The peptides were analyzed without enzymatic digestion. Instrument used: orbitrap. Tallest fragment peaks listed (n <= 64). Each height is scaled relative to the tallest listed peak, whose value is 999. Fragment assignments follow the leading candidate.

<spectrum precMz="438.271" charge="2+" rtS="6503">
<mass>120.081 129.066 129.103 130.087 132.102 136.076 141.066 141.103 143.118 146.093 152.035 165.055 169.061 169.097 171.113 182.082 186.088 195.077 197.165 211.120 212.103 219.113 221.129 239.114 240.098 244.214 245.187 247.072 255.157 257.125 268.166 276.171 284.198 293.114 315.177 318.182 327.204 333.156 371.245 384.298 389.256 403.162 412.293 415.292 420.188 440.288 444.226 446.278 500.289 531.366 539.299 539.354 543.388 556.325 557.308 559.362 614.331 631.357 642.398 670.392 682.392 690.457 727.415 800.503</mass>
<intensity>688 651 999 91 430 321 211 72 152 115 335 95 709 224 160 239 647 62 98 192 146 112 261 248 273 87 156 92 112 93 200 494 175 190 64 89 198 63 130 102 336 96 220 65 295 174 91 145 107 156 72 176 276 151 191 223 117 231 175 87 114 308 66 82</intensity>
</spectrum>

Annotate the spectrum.
y1 +I 132.10
y2 +L 245.19
y4 +IG 415.29
y5 +K 543.39
y6 +F 690.46
b2 +GQ 186.09
b3 +F 333.16
b6 +KIG 631.36
y3-H2O 284.20
b2-NH3 169.06
b4-NH3 444.23
b5-H2O 556.33
b5-NH3 557.31
b6-NH3 614.33
b7-NH3 727.42
internal FKI 389.26
internal KIGL 412.29
internal FKIG 446.28
imm F 120.08

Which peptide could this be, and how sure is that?
GQFKIGLI
ID confidence: 99%

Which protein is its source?
Vacuolar protein sorting-associated protein 29 (VPS29, Q9UBQ0), residues 78 to 85.

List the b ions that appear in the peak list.
b2, b3 and b6.

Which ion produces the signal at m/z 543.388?
The m/z 543.388 peak is y5, meaning the last 5 residues (KIGLI), charge 1+.

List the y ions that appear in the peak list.
y1, y2, y4, y5 and y6.